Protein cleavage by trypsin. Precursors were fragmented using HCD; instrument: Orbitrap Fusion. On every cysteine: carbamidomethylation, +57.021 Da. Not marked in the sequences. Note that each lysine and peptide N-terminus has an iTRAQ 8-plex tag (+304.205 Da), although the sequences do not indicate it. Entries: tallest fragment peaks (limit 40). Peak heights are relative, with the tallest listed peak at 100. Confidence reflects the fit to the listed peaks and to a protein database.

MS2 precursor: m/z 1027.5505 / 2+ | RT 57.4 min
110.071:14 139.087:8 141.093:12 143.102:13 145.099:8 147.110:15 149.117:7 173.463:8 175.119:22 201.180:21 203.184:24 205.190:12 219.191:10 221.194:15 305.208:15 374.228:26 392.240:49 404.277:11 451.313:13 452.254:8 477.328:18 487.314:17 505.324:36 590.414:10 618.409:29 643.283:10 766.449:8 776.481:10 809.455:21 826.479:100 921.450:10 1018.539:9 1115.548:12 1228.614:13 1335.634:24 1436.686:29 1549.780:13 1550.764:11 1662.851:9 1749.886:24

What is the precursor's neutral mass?
The calculation (m/z − 1.00728) × 2 returns 2053.086 Da.

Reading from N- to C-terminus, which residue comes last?
Arginine, R.

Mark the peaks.
175.119 y1
826.479 y8
1115.548 y10
1335.634 y12
1436.686 y13
1549.780 y14
1662.851 y15
392.240 b1
505.324 b2
618.409 b3
776.481 b5
1228.614 b8
809.455 y8-17
487.314 b2-18
477.328 a2
590.414 a3
1018.539 precursor-18^2

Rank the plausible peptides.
{"SLLTGYCEPPTGVSLR": "99%"}

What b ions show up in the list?
b1, b2, b3, b5 and b8.

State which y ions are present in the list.
y1, y8, y10, y12, y13, y14 and y15.

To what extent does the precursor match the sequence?
theoretical_mz=1027.5483; error=+2.1 ppm.